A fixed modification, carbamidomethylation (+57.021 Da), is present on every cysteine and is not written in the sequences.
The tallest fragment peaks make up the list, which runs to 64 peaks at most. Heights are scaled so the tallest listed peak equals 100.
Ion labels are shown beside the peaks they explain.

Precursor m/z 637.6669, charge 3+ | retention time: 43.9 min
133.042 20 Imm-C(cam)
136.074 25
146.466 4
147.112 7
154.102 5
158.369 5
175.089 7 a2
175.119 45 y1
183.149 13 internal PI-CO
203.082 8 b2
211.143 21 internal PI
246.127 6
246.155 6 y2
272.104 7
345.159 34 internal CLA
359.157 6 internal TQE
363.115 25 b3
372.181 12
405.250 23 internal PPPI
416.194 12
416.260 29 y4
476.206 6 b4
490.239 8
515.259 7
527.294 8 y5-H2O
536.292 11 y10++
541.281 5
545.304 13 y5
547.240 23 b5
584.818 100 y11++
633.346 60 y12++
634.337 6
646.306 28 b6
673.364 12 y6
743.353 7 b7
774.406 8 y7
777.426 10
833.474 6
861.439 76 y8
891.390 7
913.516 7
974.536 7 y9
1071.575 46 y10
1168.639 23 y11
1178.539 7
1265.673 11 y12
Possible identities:
  AMCLAVPPPISTQEAVAR, probability 99%
Chemical formula: C82H139N23O25S2
Theoretical neutral mass: 1909.9754 Da
Matched intensity: 82%
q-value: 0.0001
Source protein: Pyruvate kinase (TGGT1_256760, A0A125YPV3)
Position in protein: 402-419
Species: Toxoplasma gondii

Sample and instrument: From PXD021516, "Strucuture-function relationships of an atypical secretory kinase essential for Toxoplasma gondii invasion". The sample was sourced from Toxoplasma gondii GT1. Protein digestion was performed with trypsin. The peptides were measured on Q Exactive Plus.